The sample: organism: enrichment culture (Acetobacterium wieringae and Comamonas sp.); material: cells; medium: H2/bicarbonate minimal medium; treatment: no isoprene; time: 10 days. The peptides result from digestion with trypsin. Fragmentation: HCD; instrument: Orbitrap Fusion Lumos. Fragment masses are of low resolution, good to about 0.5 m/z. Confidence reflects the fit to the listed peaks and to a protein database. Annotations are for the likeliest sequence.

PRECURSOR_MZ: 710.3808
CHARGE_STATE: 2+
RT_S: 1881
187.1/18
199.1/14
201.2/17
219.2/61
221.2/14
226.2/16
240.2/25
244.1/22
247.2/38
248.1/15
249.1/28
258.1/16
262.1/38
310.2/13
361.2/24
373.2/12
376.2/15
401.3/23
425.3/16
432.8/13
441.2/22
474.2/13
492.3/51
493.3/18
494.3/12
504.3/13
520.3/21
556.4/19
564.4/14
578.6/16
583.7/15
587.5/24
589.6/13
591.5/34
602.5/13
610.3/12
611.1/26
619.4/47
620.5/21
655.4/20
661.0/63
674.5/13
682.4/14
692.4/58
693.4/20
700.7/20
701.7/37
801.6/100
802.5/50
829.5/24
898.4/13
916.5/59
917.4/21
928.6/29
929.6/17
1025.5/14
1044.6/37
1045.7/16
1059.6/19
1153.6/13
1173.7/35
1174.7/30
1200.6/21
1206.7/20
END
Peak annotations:
262.1,y2 +DK
361.2,y3 +V
492.3,y4 +M
591.5,y5 +V
801.6,y7 +PI
401.3,y7^2
916.5,y8 +D
1044.6,y9 +K
1173.7,y10 +E
587.5,y10^2
661.0,y11^2 +F
247.2,b2 +VF
376.2,b3 +E
504.3,b4 +K
619.4,b5 +D
829.5,b7 +PI
928.6,b8 +V
1059.6,b9 +M
244.1,y2-18
474.2,y4-18
219.2,a2
701.7,prec-18^2
493.3,y4+i
620.5,b5+i
802.5,y7+i
917.4,y8+i
929.6,b8+i
1045.7,y9+i
1174.7,y10+i
Best hit: VFEKDPIVMVDK - 0.99
Error: -0.6 ppm | Cleavages seen: 9 of 11 | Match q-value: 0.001 | Residues whose order the peaks leave open: P6-I7, D11-K12